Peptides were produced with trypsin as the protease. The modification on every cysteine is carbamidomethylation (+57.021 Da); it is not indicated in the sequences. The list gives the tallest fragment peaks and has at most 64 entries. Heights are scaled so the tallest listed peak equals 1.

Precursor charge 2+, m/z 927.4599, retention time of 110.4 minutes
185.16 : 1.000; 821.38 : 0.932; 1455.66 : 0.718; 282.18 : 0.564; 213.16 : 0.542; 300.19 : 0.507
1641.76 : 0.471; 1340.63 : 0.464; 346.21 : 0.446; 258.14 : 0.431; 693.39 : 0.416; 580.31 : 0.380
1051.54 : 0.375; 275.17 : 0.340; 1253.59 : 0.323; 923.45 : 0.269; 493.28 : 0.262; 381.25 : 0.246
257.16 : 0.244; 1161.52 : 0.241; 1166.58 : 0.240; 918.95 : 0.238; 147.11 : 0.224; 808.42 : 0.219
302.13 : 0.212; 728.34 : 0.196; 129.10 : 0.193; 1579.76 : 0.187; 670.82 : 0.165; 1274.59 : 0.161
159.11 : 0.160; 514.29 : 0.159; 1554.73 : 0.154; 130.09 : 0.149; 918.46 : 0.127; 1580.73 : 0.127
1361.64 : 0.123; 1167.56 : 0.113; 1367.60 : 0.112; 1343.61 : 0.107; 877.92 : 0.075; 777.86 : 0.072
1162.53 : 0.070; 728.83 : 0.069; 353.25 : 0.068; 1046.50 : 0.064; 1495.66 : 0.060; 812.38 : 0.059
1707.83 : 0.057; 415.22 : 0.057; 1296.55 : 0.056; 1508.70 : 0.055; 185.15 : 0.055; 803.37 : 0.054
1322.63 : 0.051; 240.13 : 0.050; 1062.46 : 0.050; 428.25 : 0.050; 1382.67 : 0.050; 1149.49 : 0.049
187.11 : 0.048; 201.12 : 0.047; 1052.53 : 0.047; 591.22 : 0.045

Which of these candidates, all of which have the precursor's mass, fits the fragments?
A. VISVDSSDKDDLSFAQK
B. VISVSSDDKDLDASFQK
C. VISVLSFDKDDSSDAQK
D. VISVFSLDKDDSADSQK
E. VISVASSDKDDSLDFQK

Answer: A (VISVDSSDKDDLSFAQK). In terms of matched b and y ions, the counts are 31 for A, 21 for B, 15 for C, 13 for D and 13 for E.

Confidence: confident
Peak identities:
| m/z | ion |
|---|---|
| 129.10 | y1-H2O |
| 130.09 | y1-NH3 |
| 147.11 | y1 |
| 159.11 | int(SV-CO) |
| 185.16 | a2 |
| 187.11 | int(SV) |
| 201.12 | int(IS) |
| 213.16 | b2 |
| 257.16 | y2-H2O |
| 258.14 | y2-NH3 |
| 275.17 | y2 |
| 282.18 | b3-H2O |
| 300.19 | b3 |
| 302.13 | int(SVD) |
| 346.21 | y3 |
| 381.25 | b4-H2O |
| 415.22 | int(ISVD) |
| 493.28 | y4 |
| 514.29 | b5 |
| 580.31 | y5 |
| 670.82 | y12 2+ |
| 693.39 | y6 |
| 728.34 | y13 2+ |
| 777.86 | y14 2+ |
| 803.37 | b8 |
| 808.42 | y7 |
| 812.38 | y15-H2O 2+ |
| 821.38 | y15 2+ |
| 877.92 | y16 2+ |
| 918.46 | parent-H2O 2+ |
| 918.95 | parent-NH3 2+ |
| 923.45 | y8 |
| 1046.50 | b10 |
| 1051.54 | y9 |
| 1161.52 | b11 |
| 1166.58 | y10 |
| 1253.59 | y11 |
| 1274.59 | b12 |
| 1322.63 | y12-H2O |
| 1340.63 | y12 |
| 1343.61 | b13-H2O |
| 1361.64 | b13 |
| 1455.66 | y13 |
| 1508.70 | b14 |
| 1554.73 | y14 |
| 1579.76 | b15 |
| 1641.76 | y15 |
| 1707.83 | b16 |